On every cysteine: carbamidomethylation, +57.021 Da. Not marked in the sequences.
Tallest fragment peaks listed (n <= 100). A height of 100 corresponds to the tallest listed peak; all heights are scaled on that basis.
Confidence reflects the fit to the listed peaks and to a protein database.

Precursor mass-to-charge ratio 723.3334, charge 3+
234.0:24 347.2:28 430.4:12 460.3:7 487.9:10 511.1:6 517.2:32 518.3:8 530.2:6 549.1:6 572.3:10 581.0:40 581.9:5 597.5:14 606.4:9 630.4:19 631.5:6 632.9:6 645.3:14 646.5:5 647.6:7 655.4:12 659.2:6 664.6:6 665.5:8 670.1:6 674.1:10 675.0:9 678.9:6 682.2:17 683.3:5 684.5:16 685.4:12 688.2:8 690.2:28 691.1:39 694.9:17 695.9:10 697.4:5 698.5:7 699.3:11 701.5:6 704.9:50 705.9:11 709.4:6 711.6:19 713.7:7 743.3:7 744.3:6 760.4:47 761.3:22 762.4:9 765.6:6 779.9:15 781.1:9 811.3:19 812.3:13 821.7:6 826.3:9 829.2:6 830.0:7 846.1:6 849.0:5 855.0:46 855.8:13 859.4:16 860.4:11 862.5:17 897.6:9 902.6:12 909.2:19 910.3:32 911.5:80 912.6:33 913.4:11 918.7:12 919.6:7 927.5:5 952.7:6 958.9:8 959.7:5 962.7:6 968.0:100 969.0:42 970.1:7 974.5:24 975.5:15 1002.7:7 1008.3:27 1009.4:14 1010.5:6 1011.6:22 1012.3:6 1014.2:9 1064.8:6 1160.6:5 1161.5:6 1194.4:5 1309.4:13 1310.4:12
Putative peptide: DDLS[Phospho]PTAEVWDVDQGLISK
P(correct): 98%
Lower-ranked matches: n/a
PTMs: phosphorylation on S4
Chemical formula: C91H143N22O37P
Monoisotopic mass: 2166.9722 Da
Precursor mass error: +2.8 ppm
Explained intensity: 61%
Source protein: Striatin-3 (Strn3, Q9ERG2)
Residues: 331-349
Observed mass: 2166.978 Da
Assignments: 234.0 is y2; 347.2 is y3; 460.3 is y4; 487.9 is y9 2+; 511.1 is b4; 517.2 is y5; 518.3 is y5 13C; 581.0 is y10 2+; 606.4 is b11-H3PO4 2+; 630.4 is y11 2+; 645.3 is y6; 646.5 is y6 13C; 655.4 is b11 2+; 682.2 is b7-H3PO4; 683.3 is b7-H3PO4 13C; 691.1 is precursor-H3PO4 3+; 694.9 is y12 2+; 704.9 is b12 2+; 760.4 is y7; 761.3 is y7 13C; 811.3 is b8-H3PO4; 826.3 is b14 2+; 855.0 is b15 2+; 859.4 is y8; 860.4 is y8 13C; 862.5 is b16-H3PO4 2+; 909.2 is b8; 910.3 is b9-H3PO4; 911.5 is b16 2+; 958.9 is b17-H2O 2+; 968.0 is b17 2+; 974.5 is y9; 975.5 is y9 13C; 1008.3 is b9; 1009.4 is b9 13C; 1011.6 is b18 2+; 1160.6 is y10; 1194.4 is b10; 1309.4 is b11; 1310.4 is b11 13C

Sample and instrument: The sample was prepared from Mus musculus. The sample: material: hippocampus; time: 9 months of age; extract: TiO2-enriched phosphopeptides. Proteins were digested with trypsin. Instrument: LTQ Orbitrap Elite (fragmentation by CID). Fragment masses are of low resolution, good to about 0.5 m/z.